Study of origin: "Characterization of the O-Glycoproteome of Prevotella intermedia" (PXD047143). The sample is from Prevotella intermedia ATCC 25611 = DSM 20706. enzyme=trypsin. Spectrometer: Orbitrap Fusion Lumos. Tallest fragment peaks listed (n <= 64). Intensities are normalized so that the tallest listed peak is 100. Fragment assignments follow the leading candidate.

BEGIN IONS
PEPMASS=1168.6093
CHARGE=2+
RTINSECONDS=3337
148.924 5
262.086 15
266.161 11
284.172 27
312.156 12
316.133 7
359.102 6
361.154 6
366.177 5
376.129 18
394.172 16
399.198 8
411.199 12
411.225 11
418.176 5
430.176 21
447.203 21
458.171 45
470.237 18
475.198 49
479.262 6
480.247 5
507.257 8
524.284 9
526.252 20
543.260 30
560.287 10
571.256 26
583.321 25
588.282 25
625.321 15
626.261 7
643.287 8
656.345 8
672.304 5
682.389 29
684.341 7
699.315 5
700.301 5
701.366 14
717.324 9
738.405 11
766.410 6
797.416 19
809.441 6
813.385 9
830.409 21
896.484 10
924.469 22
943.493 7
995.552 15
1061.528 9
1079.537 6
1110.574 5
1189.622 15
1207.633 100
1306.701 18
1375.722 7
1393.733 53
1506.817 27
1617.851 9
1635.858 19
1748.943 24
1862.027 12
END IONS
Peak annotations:
1207.633: y11
1393.733: y13
475.198: b5
458.171: b5-NH3
682.389: y6
1506.817: y14
284.172: y2
571.256: b6-NH3
588.282: b6
583.321: y5
1748.943: y16
447.203: a5
830.409: b8
526.252: int PDVVD
797.416: y7
1635.858: y15
470.237: y4
1306.701: y12
376.129: b4
995.552: y9
625.321: int PDVVDV
1189.622: y11-H2O
262.086: b3
701.366: b7
1862.027: y17
312.156: int VPD
411.199: b5-CH4SO
411.225: int VPDV
266.161: y2-H2O
560.287: a6
896.484: y8
524.284: b6-CH4SO
1617.851: y15-H2O
813.385: b8-NH3
399.198: y3
684.341: b7-NH3
1375.722: y13-H2O
943.493: b9
361.154: int M(ox)NV
766.410: b8-CH4SO
359.102: b4-NH3
1110.574: y10
418.176: int GM(ox)NV
Ranking:
- GGM(ox)NVILEISVPDVVDVLADHK	near certain, 99%
Molecular formula: C102H170N26O34S | Calculated mass: 2335.2093 Da | Bonds covered: 18 of 21 | Observed mass: 2335.204 Da | Stretches of unproven order: G1-M3, H21-K22